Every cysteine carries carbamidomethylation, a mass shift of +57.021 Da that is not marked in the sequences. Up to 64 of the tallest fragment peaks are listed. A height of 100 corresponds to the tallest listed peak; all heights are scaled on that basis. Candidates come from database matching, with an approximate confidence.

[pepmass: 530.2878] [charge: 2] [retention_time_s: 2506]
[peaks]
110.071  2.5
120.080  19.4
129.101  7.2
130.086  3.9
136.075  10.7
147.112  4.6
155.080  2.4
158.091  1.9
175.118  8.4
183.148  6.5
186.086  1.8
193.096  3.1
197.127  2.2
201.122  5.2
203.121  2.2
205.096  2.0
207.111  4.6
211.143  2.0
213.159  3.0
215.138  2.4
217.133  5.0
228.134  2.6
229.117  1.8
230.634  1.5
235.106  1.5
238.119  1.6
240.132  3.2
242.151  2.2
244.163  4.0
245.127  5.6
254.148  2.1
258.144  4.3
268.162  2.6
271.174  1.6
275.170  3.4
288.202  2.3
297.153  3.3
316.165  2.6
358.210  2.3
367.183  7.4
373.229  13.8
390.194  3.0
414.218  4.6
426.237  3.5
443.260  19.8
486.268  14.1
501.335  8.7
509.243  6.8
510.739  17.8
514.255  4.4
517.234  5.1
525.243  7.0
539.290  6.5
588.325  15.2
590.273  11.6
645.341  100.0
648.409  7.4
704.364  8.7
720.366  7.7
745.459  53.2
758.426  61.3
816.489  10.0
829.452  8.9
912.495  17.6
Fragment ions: imm F 120.080 | int GP 155.080 | y1-17 158.091 | y1 175.118 | int PL-28 183.148 | b2 205.096 | int PL 211.143 | int NI 228.134 | int GPL 268.162 | y2-17 271.174 | y2 288.202 | y4 588.325 | y5 645.341 | y6 758.426 | y8 912.495
Candidate: FGPLGWNIR (prob. 0.99)
Monoisotopic mass: 1058.5661 Da; Error: -4.8 ppm; Matched intensity: 43%; Backbone bonds with an ion: 7 of 8; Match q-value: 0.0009; Order taken from the database: W6-N7

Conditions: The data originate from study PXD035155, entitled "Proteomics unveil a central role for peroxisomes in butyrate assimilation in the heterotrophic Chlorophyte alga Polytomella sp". The sample derives from Polytomella sp. SAG 198.80. Total cell proteins stacked in 12% SDS-PAGE, in-gel trypsin digestion; nanoLC-MS/MS on Ultimate 3000 RSLCnano with C18 column (80 min gradient) and Q Exactive HF; label-free MS1 quantification. The sample was digested using trypsin. MS/MS acquired on Q Exactive HF.